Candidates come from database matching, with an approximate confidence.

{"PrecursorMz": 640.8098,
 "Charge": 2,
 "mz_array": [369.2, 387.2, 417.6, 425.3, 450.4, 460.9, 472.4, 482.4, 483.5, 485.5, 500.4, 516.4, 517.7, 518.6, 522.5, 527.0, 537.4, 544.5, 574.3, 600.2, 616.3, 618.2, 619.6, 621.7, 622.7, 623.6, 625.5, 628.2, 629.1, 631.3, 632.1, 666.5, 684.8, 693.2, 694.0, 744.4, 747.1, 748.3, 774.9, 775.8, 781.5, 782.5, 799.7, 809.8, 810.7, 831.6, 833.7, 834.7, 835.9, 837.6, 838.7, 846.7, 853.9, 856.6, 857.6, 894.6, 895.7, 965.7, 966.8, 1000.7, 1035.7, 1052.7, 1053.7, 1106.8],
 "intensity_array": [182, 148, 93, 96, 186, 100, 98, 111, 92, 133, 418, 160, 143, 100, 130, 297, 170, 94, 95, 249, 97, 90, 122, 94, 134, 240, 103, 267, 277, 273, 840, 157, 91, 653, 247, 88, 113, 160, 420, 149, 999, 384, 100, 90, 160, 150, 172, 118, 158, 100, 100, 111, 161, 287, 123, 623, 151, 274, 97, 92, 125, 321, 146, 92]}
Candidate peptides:
1. DLSAIDESGFAR	99%
Modifications: none
Elemental formula: C54H85N15O21
Matched intensity: 44%
Bonds covered: 7 of 11
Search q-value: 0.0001
Stretches of unproven order: D1-L2, G9-R12
Peak annotations: y4 at 450.4 | y5 at 537.4 | y6 at 666.5 | y7 at 781.5 | y8 at 894.6 | y9 at 965.7 | y10 at 1052.7 | y10++ at 527.0 | b4 at 387.2 | b5 at 500.4 | b7 at 744.4 | b8 at 831.6 | b5-H2O at 482.4 | b10 or y10-NH3 at 1035.7 | precursor-H2O++ at 632.1 | y7 13C at 782.5 | y8 13C at 895.7 | y9 13C at 966.8 | y10 13C at 1053.7

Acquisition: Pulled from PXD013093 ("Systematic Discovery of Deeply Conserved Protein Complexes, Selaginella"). Sample origin: Selaginella moellendorffii. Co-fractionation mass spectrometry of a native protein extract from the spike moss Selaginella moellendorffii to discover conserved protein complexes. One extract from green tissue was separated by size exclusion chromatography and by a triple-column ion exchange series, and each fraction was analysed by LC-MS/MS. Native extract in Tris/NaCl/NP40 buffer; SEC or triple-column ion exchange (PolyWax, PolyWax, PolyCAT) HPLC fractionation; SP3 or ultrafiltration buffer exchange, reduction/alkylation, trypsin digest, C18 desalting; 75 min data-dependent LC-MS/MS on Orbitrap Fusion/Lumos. Digestion protease: trypsin. For these measurements the instrument was Orbitrap Fusion Lumos. Fragment masses are of low resolution, good to about 0.5 m/z.